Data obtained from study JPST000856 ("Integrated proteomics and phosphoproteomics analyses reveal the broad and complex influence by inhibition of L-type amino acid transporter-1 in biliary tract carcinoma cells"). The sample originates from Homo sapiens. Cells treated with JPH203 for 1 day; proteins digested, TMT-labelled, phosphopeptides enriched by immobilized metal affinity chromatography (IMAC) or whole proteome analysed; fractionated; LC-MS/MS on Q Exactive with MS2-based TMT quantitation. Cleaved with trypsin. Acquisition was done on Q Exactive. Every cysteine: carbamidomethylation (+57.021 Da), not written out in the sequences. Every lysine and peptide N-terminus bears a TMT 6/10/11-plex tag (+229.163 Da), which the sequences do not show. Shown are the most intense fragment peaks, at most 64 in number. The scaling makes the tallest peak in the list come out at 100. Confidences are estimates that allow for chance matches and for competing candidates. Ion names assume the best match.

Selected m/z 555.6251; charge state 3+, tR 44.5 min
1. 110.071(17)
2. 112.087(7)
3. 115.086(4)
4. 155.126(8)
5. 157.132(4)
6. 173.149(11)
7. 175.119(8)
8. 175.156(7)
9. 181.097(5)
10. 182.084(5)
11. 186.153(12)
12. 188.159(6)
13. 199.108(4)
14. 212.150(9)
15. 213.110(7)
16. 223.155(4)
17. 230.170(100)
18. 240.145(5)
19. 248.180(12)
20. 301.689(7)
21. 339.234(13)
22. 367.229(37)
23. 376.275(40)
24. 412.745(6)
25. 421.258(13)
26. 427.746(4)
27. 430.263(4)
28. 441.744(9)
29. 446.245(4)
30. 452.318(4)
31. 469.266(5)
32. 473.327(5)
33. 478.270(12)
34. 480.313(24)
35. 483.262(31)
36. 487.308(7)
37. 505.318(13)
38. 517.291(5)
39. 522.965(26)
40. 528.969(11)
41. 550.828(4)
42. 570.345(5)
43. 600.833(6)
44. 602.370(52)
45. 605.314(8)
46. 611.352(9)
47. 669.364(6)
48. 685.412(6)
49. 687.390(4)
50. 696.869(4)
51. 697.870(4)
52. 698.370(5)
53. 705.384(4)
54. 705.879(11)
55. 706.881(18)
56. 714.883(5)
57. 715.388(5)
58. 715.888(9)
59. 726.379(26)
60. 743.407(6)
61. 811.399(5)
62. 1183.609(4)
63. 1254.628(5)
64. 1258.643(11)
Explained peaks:
376.275  y1 +K
505.318  y2 +E
602.370  y3 +P
301.689  y3^2
367.229  b1 +H
480.313  b2 +I
611.352  b3 +M
726.379  b4 +D
441.744  b5^2 +R
487.308  y2-H2O
685.412  y4-H3PO4
421.258  y5-H3PO4^2
600.833  y8-H3PO4^2
483.262  b6-H3PO4^2
339.234  a1
452.318  a2
522.965  prec-H3PO4^3
110.071  imm H
112.087  imm R-NH3
230.170  intact tag
Peptide: HIMDRT(+79.97)PEK (0.99)
Modifications: phosphorylation on T6
Chemical formula: C63[13C]8H120N17[15N]2O22PS
Theoretical neutral mass: 1663.8523 Da
Error: +0.7 ppm
Share of listed intensity explained: 61%
Bonds covered: 8 of 8
From protein: Breast cancer anti-estrogen resistance protein 3 (BCAR3, O75815)
Residues whose order the peaks leave open: none